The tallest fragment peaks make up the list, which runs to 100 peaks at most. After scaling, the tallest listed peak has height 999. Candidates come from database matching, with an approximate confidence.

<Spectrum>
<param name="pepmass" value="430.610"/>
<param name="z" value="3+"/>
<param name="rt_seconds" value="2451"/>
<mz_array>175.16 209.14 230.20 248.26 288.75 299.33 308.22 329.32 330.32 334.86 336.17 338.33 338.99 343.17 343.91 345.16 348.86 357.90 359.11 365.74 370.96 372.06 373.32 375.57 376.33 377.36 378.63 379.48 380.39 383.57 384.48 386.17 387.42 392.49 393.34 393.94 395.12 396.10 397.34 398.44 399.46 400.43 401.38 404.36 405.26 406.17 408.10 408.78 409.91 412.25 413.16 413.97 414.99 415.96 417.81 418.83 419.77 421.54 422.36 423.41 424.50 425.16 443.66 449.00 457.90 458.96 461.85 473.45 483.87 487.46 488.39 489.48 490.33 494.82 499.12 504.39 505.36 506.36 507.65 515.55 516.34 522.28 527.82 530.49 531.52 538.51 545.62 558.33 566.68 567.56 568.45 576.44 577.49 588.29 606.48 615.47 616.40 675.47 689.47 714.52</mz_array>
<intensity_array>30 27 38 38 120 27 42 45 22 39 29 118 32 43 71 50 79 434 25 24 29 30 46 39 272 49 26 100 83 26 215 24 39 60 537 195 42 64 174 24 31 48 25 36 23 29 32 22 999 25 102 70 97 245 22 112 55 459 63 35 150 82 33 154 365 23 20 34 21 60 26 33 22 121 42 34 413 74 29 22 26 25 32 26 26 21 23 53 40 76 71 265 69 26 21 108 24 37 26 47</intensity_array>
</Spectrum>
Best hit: K(+229.16)GTVVAEK(+229.16) (0.45); alternatively (+229.16)-KGTVVAEK(+229.16) (0.10); alternatively another sequence or form (0.45)
Same sequence; the site is what is uncertain.
Measured neutral mass: 1288.808 Da
Peaks accounted for (first sequence): 288.75 y3^2, 338.33 y4^2, 357.90 b5^2, 376.33 y1, 377.36 y1+i, 384.48 b6-H2O^2, 393.34 b6^2, 397.34 b2-H2O, 398.44 b2-H2O+i, 449.00 b7-H2O^2, 457.90 b7^2, 505.36 y2, 506.36 y2+i, 516.34 b3, 576.44 y3, 577.49 y3+i, 615.47 b4, 616.40 b4+i, 675.47 y4, 714.52 b5

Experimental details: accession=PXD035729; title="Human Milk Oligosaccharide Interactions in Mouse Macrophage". The sample comes from Mus musculus. Sample conditions: strain: RAW 264.7; material: macrophage cells; extract: streptavidin enrichment of probe-crosslinked proteins. Enzyme used for proteolysis: trypsin. The technique used to fragment the peptides was CID. Fragment tolerance: 0.5 m/z.